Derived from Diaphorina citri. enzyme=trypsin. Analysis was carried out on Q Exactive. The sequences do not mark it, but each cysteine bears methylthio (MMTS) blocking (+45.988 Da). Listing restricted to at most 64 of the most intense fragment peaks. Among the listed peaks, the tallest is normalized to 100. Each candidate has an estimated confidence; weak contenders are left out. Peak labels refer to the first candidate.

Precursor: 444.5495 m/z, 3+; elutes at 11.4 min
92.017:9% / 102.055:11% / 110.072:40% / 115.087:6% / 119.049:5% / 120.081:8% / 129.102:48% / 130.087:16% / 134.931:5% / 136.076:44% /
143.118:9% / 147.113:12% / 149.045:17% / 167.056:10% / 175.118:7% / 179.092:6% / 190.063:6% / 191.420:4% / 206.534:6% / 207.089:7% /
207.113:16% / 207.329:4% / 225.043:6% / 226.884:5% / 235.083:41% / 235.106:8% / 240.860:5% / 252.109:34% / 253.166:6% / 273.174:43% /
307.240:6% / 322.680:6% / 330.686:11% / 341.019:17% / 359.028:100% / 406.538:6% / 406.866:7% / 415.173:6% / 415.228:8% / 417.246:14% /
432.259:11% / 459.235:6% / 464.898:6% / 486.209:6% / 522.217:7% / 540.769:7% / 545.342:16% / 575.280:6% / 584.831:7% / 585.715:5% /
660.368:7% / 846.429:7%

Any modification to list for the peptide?
No.

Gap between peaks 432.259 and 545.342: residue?
That is a gap of 113.083, so it matches leucine or isoleucine (L/I) (residue mass 113.084).

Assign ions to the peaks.
147.113 → y1+ +K
432.259 → y3+ +RE
545.342 → y4+ +I
273.174 → y4++
660.368 → y5+ +D
330.686 → y5++
846.429 → y7+ +AD
459.235 → y8++ +A
540.769 → y9++ +Y
406.538 → y10+++ +H
252.109 → b2+ +NH
415.173 → b3+ +Y
486.209 → b4+ +A
129.102 → y1-H2O+
130.087 → y1-NH3+
415.228 → y3-NH3+
235.083 → b2-NH3+
207.113 → YA-CO internal
235.106 → YA internal
102.055 → E immonium
110.072 → H immonium
136.076 → Y immonium

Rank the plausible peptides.
NHYAADDIREK
Certainty: very strong